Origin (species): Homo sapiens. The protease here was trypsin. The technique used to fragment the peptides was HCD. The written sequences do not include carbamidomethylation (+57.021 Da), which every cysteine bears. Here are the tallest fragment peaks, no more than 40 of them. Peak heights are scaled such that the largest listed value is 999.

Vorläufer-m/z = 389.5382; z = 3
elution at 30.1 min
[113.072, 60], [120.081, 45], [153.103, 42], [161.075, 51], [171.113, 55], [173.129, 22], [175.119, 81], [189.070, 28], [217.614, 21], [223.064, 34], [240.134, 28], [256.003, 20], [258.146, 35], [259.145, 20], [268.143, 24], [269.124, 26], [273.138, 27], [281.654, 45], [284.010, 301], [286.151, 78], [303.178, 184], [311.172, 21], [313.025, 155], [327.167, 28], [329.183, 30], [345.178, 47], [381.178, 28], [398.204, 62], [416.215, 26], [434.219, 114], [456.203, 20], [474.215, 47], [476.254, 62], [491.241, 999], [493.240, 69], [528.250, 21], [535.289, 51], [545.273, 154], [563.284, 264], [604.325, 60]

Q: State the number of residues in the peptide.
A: Residues: 10.

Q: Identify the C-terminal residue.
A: Arginine [R].

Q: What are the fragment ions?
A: 175.119 = y(1) +R | 303.178 = y(2) +Q | 434.219 = y(3) +M | 217.614 = y(3)++ | 491.241 = y(4) +G | 604.325 = y(5) +I | 258.146 = b(2) +KE | 329.183 = b(3) +A | 476.254 = b(4) +F | 563.284 = b(5) +S | 286.151 = y(2)-NH3 | 474.215 = y(4)-NH3 | 240.134 = b(2)-H2O | 311.172 = b(3)-H2O | 545.273 = b(5)-H2O | 273.138 = b(5)-H2O++ | 535.289 = a(5) | 161.075 = int(GM-CO) | 171.113 = int(IG) | 189.070 = int(GM) | 120.081 = imm(F)

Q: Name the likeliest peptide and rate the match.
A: KEAFSIGMQR
Match probability: 0.99